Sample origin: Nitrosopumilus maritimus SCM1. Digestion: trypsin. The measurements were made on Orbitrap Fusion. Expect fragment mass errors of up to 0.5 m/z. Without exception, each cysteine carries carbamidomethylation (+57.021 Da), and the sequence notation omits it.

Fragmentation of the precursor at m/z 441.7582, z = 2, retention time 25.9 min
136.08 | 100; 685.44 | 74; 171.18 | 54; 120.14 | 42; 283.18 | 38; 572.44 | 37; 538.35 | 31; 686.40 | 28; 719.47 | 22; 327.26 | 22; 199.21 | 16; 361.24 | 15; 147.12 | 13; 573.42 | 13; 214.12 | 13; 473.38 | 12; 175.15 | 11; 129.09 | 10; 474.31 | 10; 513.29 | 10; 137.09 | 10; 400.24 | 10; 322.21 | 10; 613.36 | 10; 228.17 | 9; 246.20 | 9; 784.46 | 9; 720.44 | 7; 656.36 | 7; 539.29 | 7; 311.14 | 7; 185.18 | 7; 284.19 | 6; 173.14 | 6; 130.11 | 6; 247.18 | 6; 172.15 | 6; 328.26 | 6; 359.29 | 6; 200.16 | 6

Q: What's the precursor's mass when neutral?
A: By the relation M = (m/z − 1.00728) × 2, M is 881.502 Da.

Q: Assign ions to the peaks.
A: 147.12 -> y1, 246.20 -> y2, 359.29 -> y3, 473.38 -> y4, 572.44 -> y5, 719.47 -> y6, 311.14 -> b2, 129.09 -> y1-H2O, 228.17 -> y2-H2O, 283.18 -> a2, 120.14 -> Imm-F, 573.42 -> y5 13C, 720.44 -> y6 13C

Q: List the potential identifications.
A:
- YFVNLVK (99%)

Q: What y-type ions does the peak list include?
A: y1, y2, y3, y4, y5 and y6.

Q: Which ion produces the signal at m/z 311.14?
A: The peak at m/z 311.14 comes from b2, that is, the first 2 residues (YF), charge 1+.

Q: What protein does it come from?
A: Pyridoxal 5'-phosphate synthase subunit PdxT (pdxT, A9A4S0), residues 195 to 201.

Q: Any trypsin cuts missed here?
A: No, none.